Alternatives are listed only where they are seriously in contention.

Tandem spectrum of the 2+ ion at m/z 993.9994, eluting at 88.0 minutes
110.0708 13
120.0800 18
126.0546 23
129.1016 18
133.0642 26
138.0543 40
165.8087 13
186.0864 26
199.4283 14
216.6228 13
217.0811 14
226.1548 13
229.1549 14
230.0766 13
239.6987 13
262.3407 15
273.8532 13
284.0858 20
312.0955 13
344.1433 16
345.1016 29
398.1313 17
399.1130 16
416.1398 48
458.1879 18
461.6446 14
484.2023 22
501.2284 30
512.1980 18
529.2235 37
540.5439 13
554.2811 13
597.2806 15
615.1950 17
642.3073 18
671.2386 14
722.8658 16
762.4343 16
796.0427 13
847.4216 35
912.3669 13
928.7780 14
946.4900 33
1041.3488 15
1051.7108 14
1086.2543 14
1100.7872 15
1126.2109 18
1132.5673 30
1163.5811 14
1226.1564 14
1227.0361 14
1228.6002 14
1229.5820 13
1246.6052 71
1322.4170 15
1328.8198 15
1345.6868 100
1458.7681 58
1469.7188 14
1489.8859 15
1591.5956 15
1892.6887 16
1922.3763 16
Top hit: ANDDIIVNWVNRTLSEAG (strong)
Molecular formula: C85H135N25O30; Error: +1.8 ppm; Backbone bonds with an ion: 8 of 17; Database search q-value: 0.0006; Source protein: Plastin-3 (PLS3, P13797); Location: 519-536; Taxon: Homo sapiens; Measured neutral mass: 1985.984 Da; Residues whose order the peaks leave open: A1-N2, N11-G18
Peaks accounted for: 1345.69 y12, 1246.61 y11, 1458.77 y13, 416.14 b4, 529.22 b5, 847.42 y8, 946.49 y9, 501.23 a5, 1132.57 y10, 345.10 internal NDD, 186.09 b2, 284.09 b3-17, 512.20 b5-17, 458.19 internal NDDI, 642.31 b6, 398.13 b4-18, 399.11 b4-17, 344.14 internal DDI, 217.08 internal SE, 1228.60 y11-18, 1229.58 y11-17, 230.08 internal ND

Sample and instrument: The sample was prepared from Homo sapiens. The sample: material: tumor tissue; clinical group: clear cell renal cell carcinoma; extract: HLA class II peptides (Tü39 and L243 immunoprecipitation). Data were acquired on peptides that had not been treated with a protease. Recorded with HCD fragmentation (instrument: LTQ Orbitrap).